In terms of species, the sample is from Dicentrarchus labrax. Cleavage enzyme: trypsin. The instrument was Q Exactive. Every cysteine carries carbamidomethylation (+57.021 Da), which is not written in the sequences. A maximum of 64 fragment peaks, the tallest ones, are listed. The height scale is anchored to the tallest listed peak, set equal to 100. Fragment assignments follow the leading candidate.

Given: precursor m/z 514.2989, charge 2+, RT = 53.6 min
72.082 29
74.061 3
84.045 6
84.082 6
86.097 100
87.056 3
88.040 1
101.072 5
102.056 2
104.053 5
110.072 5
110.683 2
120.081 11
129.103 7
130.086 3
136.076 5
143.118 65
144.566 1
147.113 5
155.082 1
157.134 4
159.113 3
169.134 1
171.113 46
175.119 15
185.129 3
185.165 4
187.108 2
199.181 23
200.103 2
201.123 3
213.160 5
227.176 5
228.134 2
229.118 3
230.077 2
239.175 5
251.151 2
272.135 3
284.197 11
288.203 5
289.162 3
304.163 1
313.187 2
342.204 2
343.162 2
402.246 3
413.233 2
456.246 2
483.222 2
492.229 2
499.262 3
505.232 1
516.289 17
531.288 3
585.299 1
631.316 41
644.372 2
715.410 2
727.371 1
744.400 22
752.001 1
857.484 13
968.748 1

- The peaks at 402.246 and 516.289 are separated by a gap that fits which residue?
  The match is asparagine (N): gap 114.043, residue mass 114.043.

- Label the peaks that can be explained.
  m/z 175.119: y1+ +R
m/z 289.162: y2+ +N
m/z 402.246: y3+ +I
m/z 516.289: y4+ +N
m/z 631.316: y5+ +D
m/z 744.400: y6+ +I
m/z 857.484: y7+ +L
m/z 171.113: b2+ +AV
m/z 284.197: b3+ +L
m/z 272.135: y2-NH3+
m/z 499.262: y4-NH3+
m/z 727.371: y6-NH3+
m/z 143.118: a2+
m/z 185.165: int(VL-CO)
m/z 199.181: int(LI-CO)
m/z 201.123: int(ID-CO)
m/z 213.160: int(VL)
m/z 227.176: int(LI)
m/z 228.134: int(NI)
m/z 229.118: int(ID)
m/z 230.077: int(DN)
m/z 342.204: int(LID)
m/z 343.162: int(IDN)
m/z 456.246: int(LIDN)
m/z 72.082: imm(V)
m/z 86.097: imm(L/I)
m/z 87.056: imm(N)
m/z 88.040: imm(D)

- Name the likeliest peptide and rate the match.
  AVLIDNINR, probability 0.99

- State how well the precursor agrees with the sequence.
  The expected m/z is 514.2984, making the error +1.0 ppm.